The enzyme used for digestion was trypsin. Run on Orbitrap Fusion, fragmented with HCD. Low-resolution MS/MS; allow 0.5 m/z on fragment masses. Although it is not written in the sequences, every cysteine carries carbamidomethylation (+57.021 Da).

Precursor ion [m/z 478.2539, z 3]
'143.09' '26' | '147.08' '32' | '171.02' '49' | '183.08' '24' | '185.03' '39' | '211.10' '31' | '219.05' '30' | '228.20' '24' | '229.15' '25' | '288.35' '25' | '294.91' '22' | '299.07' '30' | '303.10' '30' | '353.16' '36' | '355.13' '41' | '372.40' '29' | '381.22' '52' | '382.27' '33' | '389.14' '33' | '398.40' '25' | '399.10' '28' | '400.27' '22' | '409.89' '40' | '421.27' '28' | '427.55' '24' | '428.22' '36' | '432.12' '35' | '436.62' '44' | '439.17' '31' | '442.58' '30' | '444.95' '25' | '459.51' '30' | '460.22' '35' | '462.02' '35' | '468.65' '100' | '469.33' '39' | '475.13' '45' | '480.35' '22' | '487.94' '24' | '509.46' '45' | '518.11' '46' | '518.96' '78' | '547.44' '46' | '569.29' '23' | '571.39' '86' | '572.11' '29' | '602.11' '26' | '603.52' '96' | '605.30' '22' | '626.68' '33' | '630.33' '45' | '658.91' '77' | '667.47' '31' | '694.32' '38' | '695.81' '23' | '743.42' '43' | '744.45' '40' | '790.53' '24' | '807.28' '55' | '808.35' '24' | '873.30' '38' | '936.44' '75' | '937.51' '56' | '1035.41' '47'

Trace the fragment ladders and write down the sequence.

Taking the precursor at m/z 478.2539 with its charge of 3+, we get a neutral mass of 1431.740 Da.

In the y series, reading runs from the C-terminus and begins at water plus a proton (19.018):
y1 147.08: +128.06 = K/Q
y2 303.10: +156.02 = R
y3 432.12: +129.02 = E
y4 547.44: +115.32 = D
y5 694.32: +146.88 = possibly F, or M(+15.99)
y6 807.28: +112.96 = L/I
y7 936.44: +129.16 = E
y8 1035.41: +98.97 = V
Delta mass, final y ion to intact peptide (MH+): 397.34 = a stretch that the mass alone does not identify

b series, read from the N-terminus, starting from a proton (1.007):
b2 228.20: +227.19 = a gap consistent with A + R, or K/Q + V, or L/I + N
b4 398.40: +170.20 = a gap consistent with A + V, or G + L/I

Sequence with mass gaps: <gap 227.19><gap 170.20>VEL<gap 146.88>DER(K/Q). L stands for leucine or isoleucine, which have the same mass.

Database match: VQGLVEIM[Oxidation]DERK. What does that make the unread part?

227.19 = VQ (calculated 227.127)
170.20 = GL (calculated 170.106)
146.88 = M[Oxidation] (calculated 147.035)
Its calculated mass is 1431.739 Da, and the precursor gives 1431.740.

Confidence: firm
Peak annotations: 147.08 y1; 228.20 b2; 303.10 y2; 398.40 b4; 432.12 y3; 468.65 y7++; 480.35 b5-NH3; 518.11 y8++; 547.44 y4; 603.52 y10++; 667.47 y11++; 694.32 y5; 807.28 y6; 808.35 y6 isotope; 936.44 y7; 937.51 y7 isotope; 1035.41 y8